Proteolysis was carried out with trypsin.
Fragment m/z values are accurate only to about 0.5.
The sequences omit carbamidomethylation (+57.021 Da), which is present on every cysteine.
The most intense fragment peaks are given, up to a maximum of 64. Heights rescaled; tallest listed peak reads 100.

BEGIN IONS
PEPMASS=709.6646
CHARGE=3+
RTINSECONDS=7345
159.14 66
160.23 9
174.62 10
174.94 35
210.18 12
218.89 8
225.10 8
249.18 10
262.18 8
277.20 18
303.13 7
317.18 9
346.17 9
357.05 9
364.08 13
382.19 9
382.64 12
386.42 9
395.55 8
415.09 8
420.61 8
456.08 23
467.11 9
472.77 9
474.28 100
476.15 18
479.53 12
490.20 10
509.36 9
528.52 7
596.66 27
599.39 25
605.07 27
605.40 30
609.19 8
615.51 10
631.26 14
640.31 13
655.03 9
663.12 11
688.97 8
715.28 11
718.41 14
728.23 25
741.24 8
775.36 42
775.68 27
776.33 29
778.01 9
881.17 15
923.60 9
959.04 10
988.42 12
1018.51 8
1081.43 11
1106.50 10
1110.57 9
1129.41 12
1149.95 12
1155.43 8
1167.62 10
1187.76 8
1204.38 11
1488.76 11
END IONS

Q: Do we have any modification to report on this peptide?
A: The answer is no.

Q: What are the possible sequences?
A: MSYLKNWGEGWGLMPSDR (99%)

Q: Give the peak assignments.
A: 174.94 y1 | 474.28 y4 | 605.40 y5 | 718.41 y6 | 775.36 y7 | 1018.51 y9 | 218.89 b2 | 382.19 b3 | 923.60 b7 | 364.08 b3-18 | 159.14 immonium W